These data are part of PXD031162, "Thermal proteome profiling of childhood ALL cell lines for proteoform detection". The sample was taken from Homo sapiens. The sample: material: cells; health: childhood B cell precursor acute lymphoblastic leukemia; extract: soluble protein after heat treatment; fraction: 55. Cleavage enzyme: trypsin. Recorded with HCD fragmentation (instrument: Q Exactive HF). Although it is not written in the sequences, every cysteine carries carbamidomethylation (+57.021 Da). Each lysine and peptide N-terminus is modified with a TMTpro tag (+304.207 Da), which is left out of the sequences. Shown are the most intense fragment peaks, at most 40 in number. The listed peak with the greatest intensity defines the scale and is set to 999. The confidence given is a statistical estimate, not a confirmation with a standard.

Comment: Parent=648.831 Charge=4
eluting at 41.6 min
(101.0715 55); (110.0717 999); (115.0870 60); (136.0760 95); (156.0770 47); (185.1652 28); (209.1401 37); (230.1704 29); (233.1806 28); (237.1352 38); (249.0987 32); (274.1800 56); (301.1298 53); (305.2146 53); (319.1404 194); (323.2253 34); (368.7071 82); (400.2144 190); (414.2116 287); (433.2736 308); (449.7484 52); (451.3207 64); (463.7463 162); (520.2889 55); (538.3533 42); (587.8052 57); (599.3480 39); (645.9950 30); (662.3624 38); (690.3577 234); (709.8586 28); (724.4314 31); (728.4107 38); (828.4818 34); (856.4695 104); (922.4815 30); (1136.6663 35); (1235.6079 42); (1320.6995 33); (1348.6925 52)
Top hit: QPCHVIYTDYRPTPLQHY (confidence 90%)
Modified residues: only the fixed ones
Molecular formula: C112[13C]7H175N29[15N]2O32S
Calculated monoisotopic mass: 2591.2916 Da
Share of listed intensity explained: 70%
Organism: Homo sapiens
Neutral mass: 2591.295 Da
Cleavage: one end was not made by the enzyme
Peak labels: 319.1404 = y2 +HY, 587.8052 = y9 2+, 433.2736 = b1 +Q, 690.3577 = b3 +PC, 414.2116 = b4 2+ +H, 463.7463 = b5 2+ +V, 520.2889 = b6 2+ +I, 709.8586 = b9 2+ +YTD, 645.9950 = b13 3+, 301.1298 = y2-H2O, 662.3624 = a3, 209.1401 = HV-CO internal, 237.1352 = HV internal, 101.0715 = Imm-Q, 110.0717 = Imm-H, 136.0760 = Imm-Y, 305.2146 = intact tag